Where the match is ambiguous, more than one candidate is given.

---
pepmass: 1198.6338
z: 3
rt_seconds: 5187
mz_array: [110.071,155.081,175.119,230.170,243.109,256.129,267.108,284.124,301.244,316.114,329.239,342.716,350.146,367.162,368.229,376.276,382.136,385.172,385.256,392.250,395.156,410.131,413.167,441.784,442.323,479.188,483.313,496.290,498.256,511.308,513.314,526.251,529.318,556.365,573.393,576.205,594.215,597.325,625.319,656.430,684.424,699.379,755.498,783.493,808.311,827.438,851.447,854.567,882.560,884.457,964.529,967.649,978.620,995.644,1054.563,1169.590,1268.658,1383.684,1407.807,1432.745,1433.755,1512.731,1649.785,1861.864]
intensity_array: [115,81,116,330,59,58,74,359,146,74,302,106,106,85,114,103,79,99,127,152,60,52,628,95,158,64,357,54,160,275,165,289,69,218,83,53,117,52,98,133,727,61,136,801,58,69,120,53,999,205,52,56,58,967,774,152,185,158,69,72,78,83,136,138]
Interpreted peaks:
- y1, 175.119
- y3, 385.256
- y4, 513.314
- y6, 699.379
- y8, 827.438
- y9, 884.457
- y11, 1054.563
- y12, 1169.590
- y13, 1268.658
- y14, 1383.684
- y15, 1512.731
- y16, 1649.785
- y18, 1861.864
- b1, 329.239
- b2, 442.323
- b3, 556.365
- b4, 684.424
- b5, 783.493
- b6, 882.560
- b7, 995.644
- b11, 1407.807
- y3-NH3, 368.229
- y4-NH3, 496.290
- b7-NH3, 978.620
- a1, 301.244
- a4, 656.430
- a5, 755.498
- a6, 854.567
- a7, 967.649
- internal-PG, 155.081
- internal-NQ, 243.109
- internal-HE, 267.108
- internal-PGE, 284.124
- internal-GEE, 316.114
- internal-PDH, 350.146
- internal-DHE, 382.136
- internal-PGEE, 413.167
- internal-PDHE, 479.188
- internal-PGEEL, 526.251
- internal-PDHED, 594.215
- internal-PGEELV, 625.319
- immonium H, 110.071
- whole tag, 230.170
Rank 1: [TMT6plex]-VLNQVVLPGEELVLPDHEDVDGLGGAGEQPLR
Est. probability: 99%
Formula: C155[13C]4H258N41[15N]O52
Monoisotopic mass: 3592.8940 Da
Precursor error: -4.0 ppm
Matched intensity: 81%
Bond coverage: 21 of 31
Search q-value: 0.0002
From protein: Exosome complex component RRP40 (Exosc3, Q7TQK4)
Residues: 23-54
Order taken from the database: P8-E11, L12-L14, P15-D16, G22-L23, G25-A26, G27-E28, P30-L31

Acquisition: Organisms in this study: Homo sapiens and Mus musculus. Cleavage enzyme: trypsin. Method used for fragmentation: HCD.